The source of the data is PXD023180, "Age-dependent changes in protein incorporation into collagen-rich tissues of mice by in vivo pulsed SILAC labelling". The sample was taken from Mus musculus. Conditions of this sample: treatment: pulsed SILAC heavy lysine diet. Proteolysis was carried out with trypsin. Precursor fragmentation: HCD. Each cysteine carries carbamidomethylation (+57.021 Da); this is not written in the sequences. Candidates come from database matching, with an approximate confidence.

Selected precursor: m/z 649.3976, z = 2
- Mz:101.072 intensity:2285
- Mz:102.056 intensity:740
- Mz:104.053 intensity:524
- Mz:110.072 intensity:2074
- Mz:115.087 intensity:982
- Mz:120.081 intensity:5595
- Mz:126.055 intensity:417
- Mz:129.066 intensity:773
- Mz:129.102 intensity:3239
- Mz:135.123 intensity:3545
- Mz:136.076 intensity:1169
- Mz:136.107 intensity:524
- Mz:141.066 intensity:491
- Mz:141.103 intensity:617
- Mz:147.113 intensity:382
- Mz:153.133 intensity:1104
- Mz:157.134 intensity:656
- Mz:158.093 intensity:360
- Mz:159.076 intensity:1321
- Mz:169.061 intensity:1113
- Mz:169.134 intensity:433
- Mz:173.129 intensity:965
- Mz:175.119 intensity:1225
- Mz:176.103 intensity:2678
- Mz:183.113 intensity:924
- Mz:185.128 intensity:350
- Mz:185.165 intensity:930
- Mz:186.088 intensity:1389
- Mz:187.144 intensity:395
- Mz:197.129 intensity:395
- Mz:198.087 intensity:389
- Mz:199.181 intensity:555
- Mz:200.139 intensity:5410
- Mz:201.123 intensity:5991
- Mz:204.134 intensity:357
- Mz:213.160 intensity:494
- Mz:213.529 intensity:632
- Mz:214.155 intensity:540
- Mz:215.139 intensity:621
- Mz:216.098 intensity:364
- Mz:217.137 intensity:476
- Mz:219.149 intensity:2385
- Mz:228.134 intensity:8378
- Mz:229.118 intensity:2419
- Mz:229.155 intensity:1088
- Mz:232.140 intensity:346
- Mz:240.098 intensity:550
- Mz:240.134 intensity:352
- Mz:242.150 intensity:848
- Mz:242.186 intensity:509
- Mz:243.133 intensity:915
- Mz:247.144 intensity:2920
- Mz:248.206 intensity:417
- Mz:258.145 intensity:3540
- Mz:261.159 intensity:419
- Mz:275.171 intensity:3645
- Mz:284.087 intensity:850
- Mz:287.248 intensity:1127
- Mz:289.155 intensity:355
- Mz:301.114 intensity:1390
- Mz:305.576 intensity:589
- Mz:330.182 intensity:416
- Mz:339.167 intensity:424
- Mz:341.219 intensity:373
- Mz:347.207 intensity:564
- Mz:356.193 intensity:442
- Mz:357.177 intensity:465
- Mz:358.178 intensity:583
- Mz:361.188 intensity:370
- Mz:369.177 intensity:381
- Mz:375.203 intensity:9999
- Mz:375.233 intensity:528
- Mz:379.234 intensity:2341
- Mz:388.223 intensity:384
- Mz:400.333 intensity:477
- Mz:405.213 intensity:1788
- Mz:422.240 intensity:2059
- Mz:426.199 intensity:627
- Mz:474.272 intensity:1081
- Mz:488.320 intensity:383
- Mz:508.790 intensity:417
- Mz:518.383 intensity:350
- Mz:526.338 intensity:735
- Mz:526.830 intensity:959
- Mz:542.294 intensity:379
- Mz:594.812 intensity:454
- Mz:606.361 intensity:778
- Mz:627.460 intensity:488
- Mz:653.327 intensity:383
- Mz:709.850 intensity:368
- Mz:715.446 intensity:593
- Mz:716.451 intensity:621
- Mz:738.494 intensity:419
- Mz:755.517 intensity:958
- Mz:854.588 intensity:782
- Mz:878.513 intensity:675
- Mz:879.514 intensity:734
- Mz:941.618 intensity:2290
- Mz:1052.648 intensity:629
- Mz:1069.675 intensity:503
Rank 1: DLQSVQNLLK[Label:13C(6)]K[Label:13C(6)], probability 99%
Formula: C44[13C]12H100N16O18
Precursor error: +0.2 ppm
Share of listed intensity explained: 22%
Bond coverage: 8 of 10
Measured neutral mass: 1296.781 Da
Stretches of unproven order: D1-L2, N7-L8
Fragment annotation: 153.133 y1+; 287.248 y2+; 400.333 y3+; 627.460 y5+; 755.517 y6+; 854.588 y7+; 941.618 y8+; 1069.675 y9+; 229.118 b2+; 357.177 b3+; 135.123 y1-H2O+; 136.107 y1-NH3+; 738.494 y6-NH3+; 1052.648 y9-NH3+; 526.338 y9-H2O++; 526.830 y9-NH3++; 339.167 b3-H2O+; 426.199 b4-H2O+; 653.327 b6-H2O+; 201.123 a2+; 101.072 immonium Q